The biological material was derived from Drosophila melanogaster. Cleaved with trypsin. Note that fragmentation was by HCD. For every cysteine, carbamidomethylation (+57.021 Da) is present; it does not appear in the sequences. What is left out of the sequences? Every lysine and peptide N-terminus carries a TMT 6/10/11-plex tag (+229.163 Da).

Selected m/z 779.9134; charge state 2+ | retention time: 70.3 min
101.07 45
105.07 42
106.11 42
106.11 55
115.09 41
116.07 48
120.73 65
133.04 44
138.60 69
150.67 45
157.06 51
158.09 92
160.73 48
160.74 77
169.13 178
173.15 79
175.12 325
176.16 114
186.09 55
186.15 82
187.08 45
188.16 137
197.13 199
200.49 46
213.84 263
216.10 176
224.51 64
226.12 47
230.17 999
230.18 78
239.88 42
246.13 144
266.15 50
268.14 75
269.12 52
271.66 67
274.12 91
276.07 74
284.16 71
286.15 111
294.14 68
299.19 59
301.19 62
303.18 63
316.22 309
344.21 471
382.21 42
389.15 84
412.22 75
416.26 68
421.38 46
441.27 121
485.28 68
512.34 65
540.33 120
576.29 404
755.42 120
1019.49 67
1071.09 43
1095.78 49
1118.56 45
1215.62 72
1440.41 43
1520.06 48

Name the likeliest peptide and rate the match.
NPVSQLDCLQR
Confidence in the match: near certain, 99%

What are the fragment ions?
101.07 = Q immonium; 133.04 = C(cam) immonium; 158.09 = y1-NH3; 175.12 = y1; 230.17 = tag ion; 266.15 = PVS-H2O internal; 284.16 = PVS internal; 286.15 = y2-NH3; 303.18 = y2; 316.22 = a1; 344.21 = b1; 389.15 = LDC internal; 412.22 = PVSQ internal; 416.26 = y3; 441.27 = b2; 512.34 = a3; 540.33 = b3; 576.29 = y4; 755.42 = b5; 1019.49 = y8; 1118.56 = y9; 1215.62 = y10

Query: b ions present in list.
b1, b2, b3 and b5.